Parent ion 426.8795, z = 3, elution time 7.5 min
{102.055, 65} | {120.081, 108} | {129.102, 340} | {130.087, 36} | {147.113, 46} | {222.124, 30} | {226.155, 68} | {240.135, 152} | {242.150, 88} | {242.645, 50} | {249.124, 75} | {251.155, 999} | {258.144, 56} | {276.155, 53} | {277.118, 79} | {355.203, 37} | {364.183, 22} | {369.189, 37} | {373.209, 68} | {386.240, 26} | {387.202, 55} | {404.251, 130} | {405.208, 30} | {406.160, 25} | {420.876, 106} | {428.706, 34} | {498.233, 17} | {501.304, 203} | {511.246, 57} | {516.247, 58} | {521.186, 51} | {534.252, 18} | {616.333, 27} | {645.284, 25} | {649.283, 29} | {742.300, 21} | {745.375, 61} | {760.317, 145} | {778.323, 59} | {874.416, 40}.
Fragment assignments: 251.16: y4++, 129.10: y1-H2O+, 501.30: y4+, 240.14: b2-H2O+, 760.32: b6-H2O+, 404.25: y3+, 120.08: imm. F, 420.88: precursor-H2O+++, 242.15: y4-H2O++, 277.12: int(FE), 249.12: int(FE-CO), 226.16: int(PK), 102.06: a1+, 745.38: y6+, 778.32: b6+, 516.25: b4-H2O+, 511.25: y8++, 258.14: b2+, 387.20: b3-H2O+, 276.16: y2+, 521.19: int(FEED), 242.65: y4-NH3++, 147.11: y1+, 874.42: y7+, 130.09: y1-NH3+, 428.71: y7-H2O++, 405.21: b3+, 616.33: y5+, 386.24: y3-H2O+, 645.28: b5-H2O+, 406.16: int(FEE), 364.18: y6-H2O++, 534.25: b4+
Leading candidate: EKFEEDPKEK
Est. probability: 99%
Formula: C56H87N13O21; Precursor mass error: +2.1 ppm; Matched intensity: 93%; Cleavages seen: 8 of 9; Protein match: Methyl-coenzyme M reductase subunit alpha (mcrA, Q6LWZ5); Residues: 14-23; Taxon: Methanococcus maripaludis; Neutral mass: 1277.617 Da; Order not shown by the fragments: E1-K2

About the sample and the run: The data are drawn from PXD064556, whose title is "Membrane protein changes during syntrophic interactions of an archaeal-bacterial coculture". The study's record names Nitratidesulfovibrio vulgaris str. Hildenborough and Methanococcus maripaludis S2. Conditions of this sample: treatment: monoculture; material: whole cells; medium: CCMA medium, anaerobic, 37 °C; time: stationary phase. Enzymatic digestion was performed using trypsin. MS2 spectra: HCD, acquired on Orbitrap Exploris 480.